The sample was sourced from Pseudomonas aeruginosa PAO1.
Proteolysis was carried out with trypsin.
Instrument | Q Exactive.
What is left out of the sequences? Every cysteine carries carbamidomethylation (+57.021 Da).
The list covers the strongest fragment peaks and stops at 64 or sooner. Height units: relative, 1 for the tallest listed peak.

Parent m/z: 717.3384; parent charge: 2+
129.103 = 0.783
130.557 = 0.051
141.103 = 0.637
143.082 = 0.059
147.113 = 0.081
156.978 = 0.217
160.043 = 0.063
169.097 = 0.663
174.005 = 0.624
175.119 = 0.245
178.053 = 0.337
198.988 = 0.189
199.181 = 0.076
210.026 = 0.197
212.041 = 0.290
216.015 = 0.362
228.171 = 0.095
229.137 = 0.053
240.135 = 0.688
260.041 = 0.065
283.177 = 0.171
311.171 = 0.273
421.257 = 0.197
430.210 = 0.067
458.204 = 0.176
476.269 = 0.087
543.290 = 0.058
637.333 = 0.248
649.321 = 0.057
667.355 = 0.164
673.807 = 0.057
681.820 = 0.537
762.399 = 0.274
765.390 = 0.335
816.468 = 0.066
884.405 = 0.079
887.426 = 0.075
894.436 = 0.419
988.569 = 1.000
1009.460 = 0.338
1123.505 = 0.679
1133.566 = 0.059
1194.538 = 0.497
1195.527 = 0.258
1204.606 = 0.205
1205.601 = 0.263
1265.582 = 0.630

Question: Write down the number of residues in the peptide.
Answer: It contains 13 residues.

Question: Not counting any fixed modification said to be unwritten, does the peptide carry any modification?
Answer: Negative.

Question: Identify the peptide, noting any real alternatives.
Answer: APAANDEQSEFVR - almost certain

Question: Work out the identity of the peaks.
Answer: 240.135 b3, 1123.505 y9, 169.097 b2, 141.103 a2, 1265.582 y11, 681.820 y12++, 1194.538 y10, 894.436 y7, 1009.460 y8, 765.390 y6, 311.171 b4, 637.333 y5, 175.119 y1, 421.257 y3, 283.177 a4, 143.082 internal-AA

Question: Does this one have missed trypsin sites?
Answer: It has none.